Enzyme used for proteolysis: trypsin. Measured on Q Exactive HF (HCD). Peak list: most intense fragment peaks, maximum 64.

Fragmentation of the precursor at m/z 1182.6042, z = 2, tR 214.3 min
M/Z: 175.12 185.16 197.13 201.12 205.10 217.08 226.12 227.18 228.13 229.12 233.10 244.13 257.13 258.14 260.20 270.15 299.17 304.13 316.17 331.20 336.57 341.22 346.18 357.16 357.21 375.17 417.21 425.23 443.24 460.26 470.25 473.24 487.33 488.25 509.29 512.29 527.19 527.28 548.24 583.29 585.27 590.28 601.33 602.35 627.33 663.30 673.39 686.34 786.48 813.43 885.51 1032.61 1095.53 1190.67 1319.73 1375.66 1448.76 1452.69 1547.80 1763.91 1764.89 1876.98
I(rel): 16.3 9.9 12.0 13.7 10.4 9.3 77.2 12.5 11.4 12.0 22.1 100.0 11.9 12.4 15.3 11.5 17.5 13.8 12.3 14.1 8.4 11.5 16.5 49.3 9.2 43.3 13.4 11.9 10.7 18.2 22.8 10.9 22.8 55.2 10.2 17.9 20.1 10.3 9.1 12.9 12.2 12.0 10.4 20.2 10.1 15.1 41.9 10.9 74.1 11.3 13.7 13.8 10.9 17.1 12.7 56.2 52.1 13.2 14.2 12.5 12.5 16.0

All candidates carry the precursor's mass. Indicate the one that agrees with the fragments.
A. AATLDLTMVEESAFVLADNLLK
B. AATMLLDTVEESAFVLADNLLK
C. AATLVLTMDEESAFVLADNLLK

B. Compare the matched b and y ions: 11 for A, 15 for B and 11 for C.

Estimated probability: 0.90
Fragment matches:
ion	m/z
int(TV)	201.12
int(TM-28)	205.10
int(DT)	217.08
b3-18	226.12
int(LL)	227.18
int(NL)	228.13
int(LD)	229.12
int(TM)	233.10
b3	244.13
y2	260.20
int(ATM)	304.13
int(NLL)	341.22
int(TML)	346.18
b4-18	357.16
b4	375.17
int(ATML)	417.21
a5	460.26
b5-18	470.25
int(MLLD)	473.24
y4	487.33
b5	488.25
b6	601.33
y5	602.35
y6	673.39
y7	786.48
y9	1032.61
y11	1190.67
y12	1319.73
y13	1448.76
y16	1763.91
y17	1876.98